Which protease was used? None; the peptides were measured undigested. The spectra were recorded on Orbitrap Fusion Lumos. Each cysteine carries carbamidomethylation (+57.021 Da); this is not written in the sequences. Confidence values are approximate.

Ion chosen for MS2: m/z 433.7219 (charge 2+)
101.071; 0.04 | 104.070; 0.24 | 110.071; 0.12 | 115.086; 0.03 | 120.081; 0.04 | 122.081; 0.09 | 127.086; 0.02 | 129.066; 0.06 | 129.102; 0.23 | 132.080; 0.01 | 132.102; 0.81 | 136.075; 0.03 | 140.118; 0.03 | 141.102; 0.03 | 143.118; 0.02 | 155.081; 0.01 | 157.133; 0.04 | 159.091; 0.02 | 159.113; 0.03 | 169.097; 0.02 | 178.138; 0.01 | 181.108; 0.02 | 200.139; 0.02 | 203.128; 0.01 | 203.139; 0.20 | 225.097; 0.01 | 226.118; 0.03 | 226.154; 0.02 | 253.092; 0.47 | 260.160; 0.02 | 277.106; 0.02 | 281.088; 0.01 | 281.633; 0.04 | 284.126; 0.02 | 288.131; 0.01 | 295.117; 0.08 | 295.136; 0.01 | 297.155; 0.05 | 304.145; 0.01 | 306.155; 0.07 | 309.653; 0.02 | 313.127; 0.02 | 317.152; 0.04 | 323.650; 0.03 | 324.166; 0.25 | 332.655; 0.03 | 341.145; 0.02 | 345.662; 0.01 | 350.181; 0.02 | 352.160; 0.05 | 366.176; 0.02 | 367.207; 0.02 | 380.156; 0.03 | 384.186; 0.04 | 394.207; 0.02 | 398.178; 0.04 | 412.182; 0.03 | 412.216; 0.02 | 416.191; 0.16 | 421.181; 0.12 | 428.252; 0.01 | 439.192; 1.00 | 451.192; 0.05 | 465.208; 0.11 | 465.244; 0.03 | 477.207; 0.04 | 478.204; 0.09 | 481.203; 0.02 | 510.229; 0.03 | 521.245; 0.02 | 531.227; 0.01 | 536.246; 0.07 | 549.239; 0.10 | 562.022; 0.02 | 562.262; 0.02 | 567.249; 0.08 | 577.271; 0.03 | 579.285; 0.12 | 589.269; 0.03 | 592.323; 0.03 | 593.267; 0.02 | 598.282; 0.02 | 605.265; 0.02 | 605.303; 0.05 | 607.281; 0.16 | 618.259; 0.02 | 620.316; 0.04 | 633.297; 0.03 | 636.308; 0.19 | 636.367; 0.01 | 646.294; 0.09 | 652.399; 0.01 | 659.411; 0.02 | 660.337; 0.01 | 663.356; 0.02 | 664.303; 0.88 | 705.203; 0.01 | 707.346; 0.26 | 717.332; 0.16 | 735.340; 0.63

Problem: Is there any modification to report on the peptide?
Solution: None.

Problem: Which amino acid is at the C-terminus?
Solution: L/I, leucine or isoleucine.

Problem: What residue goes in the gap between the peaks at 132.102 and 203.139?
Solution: With a residue mass of 71.037, alanine (A) matches the gap of 71.037.

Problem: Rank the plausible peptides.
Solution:
  SVHDPAGAL, firm, 99%

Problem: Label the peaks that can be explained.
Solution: 101.071 (int AG-28) | 110.071 (immonium H) | 129.066 (int AG) | 132.102 (y(1)) | 159.113 (a(2)) | 169.097 (b(2)-18) | 203.139 (y(2)) | 225.097 (int HD-28) | 226.118 (int PAG) | 253.092 (int HD) | 260.160 (y(3)) | 284.126 (int DPA) | 295.136 (b(6)-18^2) | 297.155 (int PAGA) | 304.145 (b(6)^2) | 306.155 (b(3)-18) | 323.650 (b(7)-18^2) | 324.166 (b(3)) | 332.655 (b(7)^2) | 341.145 (int DPAG) | 352.160 (int VHD) | 421.181 (b(4)-18) | 428.252 (y(5)) | 439.192 (b(4)) | 536.246 (b(5)) | 579.285 (a(6)) | 589.269 (b(6)-18) | 607.281 (b(6)) | 636.308 (a(7)) | 646.294 (b(7)-18) | 664.303 (b(7)) | 707.346 (a(8)) | 717.332 (b(8)-18) | 735.340 (b(8))